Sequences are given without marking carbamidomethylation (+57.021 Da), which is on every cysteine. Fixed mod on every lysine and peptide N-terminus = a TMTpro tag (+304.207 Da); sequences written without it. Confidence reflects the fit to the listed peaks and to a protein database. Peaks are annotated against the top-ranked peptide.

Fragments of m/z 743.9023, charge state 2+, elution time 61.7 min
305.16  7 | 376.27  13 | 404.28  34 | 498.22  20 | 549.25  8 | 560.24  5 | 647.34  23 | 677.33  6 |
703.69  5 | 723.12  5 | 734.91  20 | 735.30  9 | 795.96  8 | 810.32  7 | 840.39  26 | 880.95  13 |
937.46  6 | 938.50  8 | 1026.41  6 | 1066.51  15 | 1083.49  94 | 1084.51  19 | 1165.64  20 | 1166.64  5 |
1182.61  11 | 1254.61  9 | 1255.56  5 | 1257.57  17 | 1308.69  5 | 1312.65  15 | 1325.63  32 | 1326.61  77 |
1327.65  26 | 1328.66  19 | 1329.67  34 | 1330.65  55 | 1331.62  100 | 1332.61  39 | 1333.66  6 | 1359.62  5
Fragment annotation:
| m/z | ion |
|---|---|
| 305.16 | y2-NH3+ |
| 376.27 | a1+ |
| 404.28 | b1+ |
| 549.25 | y5+ |
| 647.34 | b4+ |
| 677.33 | y6+ |
| 734.91 | precursor-H2O++ |
| 810.32 | b5+ |
| 840.39 | y7+ |
| 938.50 | b6+ |
| 1026.41 | y9+ |
| 1066.51 | b8+ |
| 1083.49 | y10+ |
| 1084.51 | y10+ isotope |
| 1165.64 | b9+ |
| 1166.64 | b9+ isotope |
| 1312.65 | b10+ |
What it could be:
1) VGGEYQGAVFR (prob. 99%)
Modified residues: only the fixed ones | Intensity explained: 39% | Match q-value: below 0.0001 | Taxon: Streptomyces formicae

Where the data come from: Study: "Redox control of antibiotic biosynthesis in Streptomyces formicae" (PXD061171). Organism(s): Streptomyces formicae. Proteolysis: trypsin. Spectra from Orbitrap Eclipse, fragmentation method CID. The fragment scans are low resolution (about ±0.5 m/z).